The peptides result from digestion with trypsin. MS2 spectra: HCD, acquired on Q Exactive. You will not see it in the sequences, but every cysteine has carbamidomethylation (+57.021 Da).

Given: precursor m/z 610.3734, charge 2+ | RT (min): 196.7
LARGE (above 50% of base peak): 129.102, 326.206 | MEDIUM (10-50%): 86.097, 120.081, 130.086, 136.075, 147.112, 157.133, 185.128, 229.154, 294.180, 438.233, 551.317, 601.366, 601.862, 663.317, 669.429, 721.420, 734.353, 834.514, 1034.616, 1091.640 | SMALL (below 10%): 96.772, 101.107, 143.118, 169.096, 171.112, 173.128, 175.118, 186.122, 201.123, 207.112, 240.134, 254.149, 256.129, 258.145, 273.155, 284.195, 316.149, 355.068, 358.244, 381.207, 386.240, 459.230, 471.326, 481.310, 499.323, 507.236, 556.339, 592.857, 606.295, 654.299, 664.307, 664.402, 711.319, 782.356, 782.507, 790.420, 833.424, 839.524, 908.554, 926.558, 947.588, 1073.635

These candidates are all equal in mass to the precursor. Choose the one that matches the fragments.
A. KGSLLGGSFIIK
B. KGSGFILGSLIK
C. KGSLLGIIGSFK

Option C. b and y ions matched: 13 for A, 7 for B and 21 for C.

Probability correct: 99%
What each peak is:
mz,ion
86.10,immonium L/I
101.11,a1
120.08,immonium F
129.10,y1-H2O
130.09,y1-NH3
143.12,LG-CO internal
147.11,y1
169.10,b2-NH3
171.11,LG internal
173.13,SL-CO internal
186.12,b2
201.12,SL internal
240.13,GSL-H2O internal
256.13,b3-NH3
258.15,GSL internal
273.16,b3
284.20,LLG internal
294.18,y2
358.24,a4
381.21,y3
386.24,b4
438.23,y4
471.33,a5
481.31,b5-H2O
499.32,b5
551.32,y5
556.34,b6
601.37,parent-H2O²⁺
601.86,parent-NH3²⁺
664.40,y6
669.43,b7
721.42,y7
782.51,b8
834.51,y8
839.52,b9
908.55,b10-H2O
926.56,b10
947.59,y9
1034.62,y10
1073.64,b11
1091.64,y11